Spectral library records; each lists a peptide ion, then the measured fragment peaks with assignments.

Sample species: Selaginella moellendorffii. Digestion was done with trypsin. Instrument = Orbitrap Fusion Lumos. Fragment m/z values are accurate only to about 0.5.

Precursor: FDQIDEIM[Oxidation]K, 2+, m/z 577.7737
<peaks>
m/z 263.3: 108 b2;
m/z 391.3: 368 b3;
m/z 407.3: 65 y3;
m/z 438.0: 274;
m/z 438.9: 102;
m/z 446.9: 165 y7(2+);
m/z 459.2: 69;
m/z 463.9: 90;
m/z 471.1: 67;
m/z 476.5: 172;
m/z 484.5: 91;
m/z 486.7: 93;
m/z 504.5: 318 b4;
m/z 507.0: 93;
m/z 513.9: 76;
m/z 518.0: 65;
m/z 521.1: 73;
m/z 522.0: 69;
m/z 536.5: 225 y4;
m/z 539.6: 85;
m/z 542.2: 68;
m/z 543.5: 77;
m/z 546.1: 269;
m/z 548.3: 84;
m/z 550.5: 74;
m/z 551.6: 73;
m/z 553.5: 90;
m/z 554.7: 108;
m/z 556.3: 204;
m/z 557.2: 86;
m/z 558.7: 282;
m/z 559.3: 134;
m/z 560.2: 486;
m/z 561.9: 80;
m/z 562.7: 191;
m/z 565.4: 313;
m/z 566.3: 254;
m/z 567.3: 108;
m/z 568.6: 953 prec-H2O(2+);
m/z 569.5: 990;
m/z 620.6: 108;
m/z 647.0: 74;
m/z 651.4: 999 y5;
m/z 652.4: 409 y5+i;
m/z 661.7: 75;
m/z 668.6: 89;
m/z 691.4: 83;
m/z 713.7: 92;
m/z 728.3: 95;
m/z 730.7: 79 b6-H2O;
m/z 764.6: 675 y6;
m/z 765.6: 307 y6+i;
m/z 766.5: 94;
m/z 781.6: 74;
m/z 861.6: 71 b7;
m/z 875.6: 133 y7-NH3;
m/z 892.7: 479 y7;
m/z 893.7: 223 y7+i;
m/z 895.7: 68;
m/z 904.7: 109;
m/z 905.8: 80;
m/z 1007.7: 180 y8;
m/z 1008.7: 208 b8;
m/z 1009.7: 71 b8+i
</peaks>
Reliability: confident

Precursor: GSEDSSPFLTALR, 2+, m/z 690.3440
<peaks>
m/z 282.3: 58;
m/z 359.5: 65 y3;
m/z 458.3: 59 b5-H2O;
m/z 460.4: 221 y4;
m/z 476.3: 86 b5;
m/z 524.4: 64;
m/z 527.3: 79;
m/z 528.2: 50;
m/z 545.3: 177 b6-H2O or y10-H2O(2+);
m/z 562.5: 85;
m/z 563.4: 239 b6;
m/z 564.4: 50 b6+i;
m/z 573.5: 64 y5;
m/z 582.4: 63;
m/z 599.0: 184;
m/z 618.6: 68 y11(2+);
m/z 619.5: 219;
m/z 631.5: 54;
m/z 649.5: 50;
m/z 663.5: 66;
m/z 672.7: 423;
m/z 673.7: 55;
m/z 678.1: 71;
m/z 679.0: 55;
m/z 680.4: 49;
m/z 681.4: 712 prec-H2O(2+);
m/z 682.0: 314;
m/z 732.6: 66;
m/z 762.6: 59;
m/z 768.5: 66;
m/z 771.4: 80;
m/z 817.7: 999 y7;
m/z 818.7: 341 y7+i;
m/z 820.9: 92;
m/z 821.7: 50;
m/z 847.7: 74;
m/z 855.6: 206;
m/z 856.6: 118;
m/z 902.7: 93;
m/z 904.8: 341 y8;
m/z 905.8: 126 y8+i;
m/z 920.6: 140 b9;
m/z 921.5: 56 b9+i;
m/z 962.7: 186;
m/z 984.6: 245;
m/z 985.7: 195;
m/z 986.7: 64;
m/z 991.8: 173 y9;
m/z 992.8: 75 y9+i;
m/z 1003.7: 48 b10-H2O;
m/z 1021.7: 77 b10;
m/z 1075.8: 117;
m/z 1076.8: 90;
m/z 1092.8: 57;
m/z 1097.7: 200;
m/z 1098.7: 153;
m/z 1106.8: 115 y10;
m/z 1107.8: 56 y10+i;
m/z 1109.7: 110;
m/z 1196.8: 344;
m/z 1205.8: 65 b12;
m/z 1210.8: 73;
m/z 1211.8: 88;
m/z 1235.0: 50
</peaks>
Reliability: confident